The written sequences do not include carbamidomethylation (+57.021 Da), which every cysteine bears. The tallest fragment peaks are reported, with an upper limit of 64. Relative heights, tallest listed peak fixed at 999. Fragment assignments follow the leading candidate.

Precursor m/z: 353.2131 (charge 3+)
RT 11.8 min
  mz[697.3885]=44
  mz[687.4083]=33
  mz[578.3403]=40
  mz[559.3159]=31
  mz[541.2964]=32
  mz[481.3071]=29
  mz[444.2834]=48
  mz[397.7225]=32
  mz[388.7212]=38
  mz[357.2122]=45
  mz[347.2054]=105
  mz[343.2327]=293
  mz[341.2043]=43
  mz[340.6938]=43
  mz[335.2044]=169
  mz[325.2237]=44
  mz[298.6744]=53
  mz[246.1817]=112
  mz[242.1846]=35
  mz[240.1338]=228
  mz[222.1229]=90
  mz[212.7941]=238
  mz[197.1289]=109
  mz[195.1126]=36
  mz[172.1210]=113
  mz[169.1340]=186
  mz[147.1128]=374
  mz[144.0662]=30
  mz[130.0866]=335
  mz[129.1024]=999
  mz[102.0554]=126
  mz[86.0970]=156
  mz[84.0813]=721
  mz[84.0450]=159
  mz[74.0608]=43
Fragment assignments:
- 147.1128: y1 +K
- 74.0608: y1^2
- 246.1817: y2 +V
- 343.2327: y3 +P
- 172.1210: y3^2
- 444.2834: y4 +T
- 559.3159: y5 +D
- 687.4083: y6 +K
- 129.1024: y1-H2O
- 130.0866: y1-NH3
- 325.2237: y3-H2O
- 541.2964: y5-H2O
- 335.2044: y6-H2O^2
- 240.1338: b2-H2O
- 481.3071: b4-H2O
- 298.6744: b5-H2O^2
- 697.3885: b6-H2O
- 397.7225: b7-H2O^2
- 102.0554: a1
- 347.2054: p-H2O^3
- 169.1340: int(PV-CO)
- 197.1289: int(PV)
- 357.2122: int(LKD)
- 84.0450: imm(E-H2O)
- 84.0813: imm(K-NH3)
- 86.0970: imm(L/I)
First choice: EKLKDTPVK (confident)
Modified residues: none
Formula: C47H84N12O15
Calculated mass: 1056.6179 Da
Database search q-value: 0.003
Order not fixed by the main ion series: E1-L3

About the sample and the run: The origin of the sample is Dreissena polymorpha. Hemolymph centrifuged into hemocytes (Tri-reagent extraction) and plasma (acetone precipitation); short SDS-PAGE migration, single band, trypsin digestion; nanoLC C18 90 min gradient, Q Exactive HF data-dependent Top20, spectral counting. Cleaved with trypsin. Acquisition was done on Q Exactive HF.